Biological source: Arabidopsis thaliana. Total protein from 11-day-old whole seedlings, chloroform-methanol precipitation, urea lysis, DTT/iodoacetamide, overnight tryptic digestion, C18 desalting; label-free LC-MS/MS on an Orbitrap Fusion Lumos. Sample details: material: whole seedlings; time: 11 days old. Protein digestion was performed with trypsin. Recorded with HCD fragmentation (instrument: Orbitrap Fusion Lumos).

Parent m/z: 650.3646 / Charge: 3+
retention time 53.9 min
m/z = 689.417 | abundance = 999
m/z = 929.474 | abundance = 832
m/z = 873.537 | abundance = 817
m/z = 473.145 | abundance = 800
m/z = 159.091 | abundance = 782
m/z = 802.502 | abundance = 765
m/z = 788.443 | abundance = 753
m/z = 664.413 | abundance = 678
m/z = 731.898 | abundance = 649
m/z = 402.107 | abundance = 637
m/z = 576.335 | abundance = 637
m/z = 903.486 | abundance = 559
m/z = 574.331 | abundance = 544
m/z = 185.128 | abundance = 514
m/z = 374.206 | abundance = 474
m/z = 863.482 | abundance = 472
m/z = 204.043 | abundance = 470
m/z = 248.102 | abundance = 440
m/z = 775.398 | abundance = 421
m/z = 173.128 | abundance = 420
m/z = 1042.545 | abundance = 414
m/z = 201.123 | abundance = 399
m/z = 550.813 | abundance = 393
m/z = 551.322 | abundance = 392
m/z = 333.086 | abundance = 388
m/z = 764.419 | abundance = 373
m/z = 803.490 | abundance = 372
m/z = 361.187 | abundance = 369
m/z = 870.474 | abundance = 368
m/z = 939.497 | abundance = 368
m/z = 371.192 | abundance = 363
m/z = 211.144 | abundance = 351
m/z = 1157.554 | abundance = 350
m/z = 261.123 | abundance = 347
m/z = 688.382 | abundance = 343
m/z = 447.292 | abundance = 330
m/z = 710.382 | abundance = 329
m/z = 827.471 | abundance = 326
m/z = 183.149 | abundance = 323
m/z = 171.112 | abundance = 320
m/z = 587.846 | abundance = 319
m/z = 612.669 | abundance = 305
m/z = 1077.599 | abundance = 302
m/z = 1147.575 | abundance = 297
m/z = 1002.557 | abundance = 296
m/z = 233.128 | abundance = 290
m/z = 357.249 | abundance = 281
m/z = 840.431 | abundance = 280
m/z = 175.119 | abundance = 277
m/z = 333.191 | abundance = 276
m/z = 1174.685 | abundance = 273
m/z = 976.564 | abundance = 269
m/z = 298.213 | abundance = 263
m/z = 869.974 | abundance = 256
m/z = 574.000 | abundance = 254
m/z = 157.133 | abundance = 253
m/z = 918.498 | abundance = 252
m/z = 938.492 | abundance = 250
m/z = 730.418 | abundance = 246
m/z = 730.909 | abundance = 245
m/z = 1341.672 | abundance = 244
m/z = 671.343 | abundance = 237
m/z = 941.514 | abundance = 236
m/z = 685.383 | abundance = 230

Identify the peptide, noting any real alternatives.
LPYLSSGGPGFALLETAKK (0.99)

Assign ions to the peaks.
447.292 (y4), 576.335 (y5), 689.417 (y6), 802.502 (y7), 873.537 (y8), 1174.685 (y11), 587.846 (y11 2+), 688.382 (y14 2+), 731.898 (y15 2+), 788.443 (y16 2+), 869.974 (y17 2+), 918.498 (y18 2+), 612.669 (y18 3+), 211.144 (b2), 374.206 (b3), 574.331 (b5), 775.398 (b8), 929.474 (b10), 1147.575 (b12), 183.149 (a2), 298.213 (internal ALL), 870.474 (y17 2+ 13C)